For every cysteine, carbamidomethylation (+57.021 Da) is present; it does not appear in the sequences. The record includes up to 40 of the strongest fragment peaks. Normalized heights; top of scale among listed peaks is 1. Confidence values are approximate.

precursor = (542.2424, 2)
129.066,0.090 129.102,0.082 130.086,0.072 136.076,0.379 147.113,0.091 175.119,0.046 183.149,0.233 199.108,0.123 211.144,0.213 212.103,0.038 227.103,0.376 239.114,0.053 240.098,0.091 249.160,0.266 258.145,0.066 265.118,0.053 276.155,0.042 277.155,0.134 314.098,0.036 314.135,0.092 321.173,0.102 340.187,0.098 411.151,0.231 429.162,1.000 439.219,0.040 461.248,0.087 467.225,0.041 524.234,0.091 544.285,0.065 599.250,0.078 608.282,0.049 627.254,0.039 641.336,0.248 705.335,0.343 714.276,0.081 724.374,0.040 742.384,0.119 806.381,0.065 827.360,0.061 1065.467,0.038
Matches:
* QQLDCYEK [0.99]
Modified residues: only the fixed ones
Formula: C45H70N12O17S
Monoisotopic mass: 1082.4703 Da
Mass error: -0.0 ppm
Matched intensity: 22%
Backbone bonds with an ion: 6 of 7
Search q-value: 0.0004
Matched peaks: 147.113 (y1), 276.155 (y2), 439.219 (y3), 599.250 (y4), 714.276 (y5), 827.360 (y6), 129.102 (y1-H2O), 130.086 (y1-NH3), 258.145 (y2-H2O), 239.114 (b2-H2O), 240.098 (b2-NH3), 467.225 (b4-H2O), 627.254 (b5-H2O), 136.076 (imm. Y)

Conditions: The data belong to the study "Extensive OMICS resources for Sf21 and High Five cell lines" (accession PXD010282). Species listed for the study: Spodoptera frugiperda and Trichoplusia ni. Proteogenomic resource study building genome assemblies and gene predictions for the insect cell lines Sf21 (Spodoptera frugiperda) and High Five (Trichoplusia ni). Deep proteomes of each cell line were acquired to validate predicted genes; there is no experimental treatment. Sample conditions: strain: Sf21; material: cells; extract: tryptic peptides, high pH reversed-phase prefractionated; method: MaxQuant Andromeda peak list, HCD FTMS. Enzyme used for proteolysis: trypsin. The peak lists were processed by MaxQuant, which moves fragments of known charge to their 1+ m/z.